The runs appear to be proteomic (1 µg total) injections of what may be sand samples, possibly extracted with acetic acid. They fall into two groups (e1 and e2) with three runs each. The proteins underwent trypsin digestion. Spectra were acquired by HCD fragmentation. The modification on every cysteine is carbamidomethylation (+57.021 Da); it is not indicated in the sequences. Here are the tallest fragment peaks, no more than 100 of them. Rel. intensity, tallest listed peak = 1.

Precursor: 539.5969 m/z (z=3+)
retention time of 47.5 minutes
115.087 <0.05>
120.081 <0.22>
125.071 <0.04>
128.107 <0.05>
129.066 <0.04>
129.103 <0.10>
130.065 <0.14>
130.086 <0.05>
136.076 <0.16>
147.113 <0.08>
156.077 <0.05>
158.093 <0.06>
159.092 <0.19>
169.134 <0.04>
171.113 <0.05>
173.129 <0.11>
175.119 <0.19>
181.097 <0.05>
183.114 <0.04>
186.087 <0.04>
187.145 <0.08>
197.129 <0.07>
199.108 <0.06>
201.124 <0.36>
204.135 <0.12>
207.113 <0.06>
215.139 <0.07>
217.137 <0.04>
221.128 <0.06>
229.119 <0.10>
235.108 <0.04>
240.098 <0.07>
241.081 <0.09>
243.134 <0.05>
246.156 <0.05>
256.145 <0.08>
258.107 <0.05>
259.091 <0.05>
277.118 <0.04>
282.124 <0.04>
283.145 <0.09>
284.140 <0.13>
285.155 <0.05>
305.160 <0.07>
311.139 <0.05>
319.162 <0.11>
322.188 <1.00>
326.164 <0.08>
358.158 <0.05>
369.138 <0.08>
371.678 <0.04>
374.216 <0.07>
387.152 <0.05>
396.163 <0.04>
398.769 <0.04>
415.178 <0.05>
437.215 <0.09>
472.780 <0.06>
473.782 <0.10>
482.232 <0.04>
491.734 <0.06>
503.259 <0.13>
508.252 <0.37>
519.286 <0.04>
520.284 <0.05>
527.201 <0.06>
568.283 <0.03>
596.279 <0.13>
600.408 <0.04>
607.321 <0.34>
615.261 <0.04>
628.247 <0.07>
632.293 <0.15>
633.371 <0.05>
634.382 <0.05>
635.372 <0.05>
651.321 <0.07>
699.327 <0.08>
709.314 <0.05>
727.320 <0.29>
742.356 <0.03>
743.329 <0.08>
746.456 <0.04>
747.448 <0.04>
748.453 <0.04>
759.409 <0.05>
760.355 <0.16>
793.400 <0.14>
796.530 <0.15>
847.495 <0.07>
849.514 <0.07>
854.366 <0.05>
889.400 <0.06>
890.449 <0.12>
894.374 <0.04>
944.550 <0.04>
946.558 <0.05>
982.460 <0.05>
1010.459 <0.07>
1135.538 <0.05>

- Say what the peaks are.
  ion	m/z
y2	322.19
y4	508.25
b2	201.12
y5	607.32
b8	727.32
immonium F	120.08
immonium W	159.09
y1	175.12
y6	793.40
b7	596.28
internal PW	284.14
y7	890.45
a2	173.13
y3	437.22
internal PW-CO	256.15
a8	699.33
b10	1010.46
y2-NH3	305.16
y1-NH3	158.09
b8-H2O	709.31
internal MPW	415.18
y10	1135.54
internal VA	171.11
a10	982.46
b2-H2O	183.11
b5	482.23
a7	568.28

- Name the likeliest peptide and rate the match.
  VTSGHGGMPWVADFR
Chance of being right: 99%

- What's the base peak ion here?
  m/z 322.188, ion y2, the last 2 residues (FR), charge 1+.